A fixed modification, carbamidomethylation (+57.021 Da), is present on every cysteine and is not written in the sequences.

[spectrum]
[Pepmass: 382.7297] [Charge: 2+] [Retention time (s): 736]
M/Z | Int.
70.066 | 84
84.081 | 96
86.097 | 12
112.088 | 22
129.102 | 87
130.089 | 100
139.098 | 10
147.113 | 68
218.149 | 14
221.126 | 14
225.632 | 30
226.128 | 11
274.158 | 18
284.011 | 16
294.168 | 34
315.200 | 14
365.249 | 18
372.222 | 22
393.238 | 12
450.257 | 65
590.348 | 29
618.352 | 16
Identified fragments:
147.113 y1+ +K
218.149 y2+ +A
315.200 y3+ +P
372.222 y4+ +G
294.168 b2+ +RH
393.238 b3+ +V
450.257 b4+ +G
225.632 b4++
274.158 b5++ +P
618.352 b6+ +A
129.102 y1-H2O+
590.348 a6+
70.066 immonium P
84.081 immonium K-NH3
112.088 immonium R-NH3
Hits:
1. RHVGPAK: confident, 98%
Elemental formula: C33H57N13O8; Precursor mass error: -0.6 ppm; Matched intensity: 77%; Cleavages seen: 5 of 6; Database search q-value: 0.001; From protein: Dihydroxy-acid dehydratase (ilvD, Q04I44); Observed mass: 763.445 Da

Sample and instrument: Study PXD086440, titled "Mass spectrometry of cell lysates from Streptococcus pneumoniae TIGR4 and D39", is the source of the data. Species listed for the study: Streptococcus pneumoniae TIGR4 and Streptococcus pneumoniae D39. Recorded for this sample: strain: D39; genotype: wild type; material: cell lysate; extract: size-exclusion fractions 4-5, >10 kDa, SDS-PAGE band. The peptides come from proteins digested with trypsin. These spectra were measured on Q Exactive HF.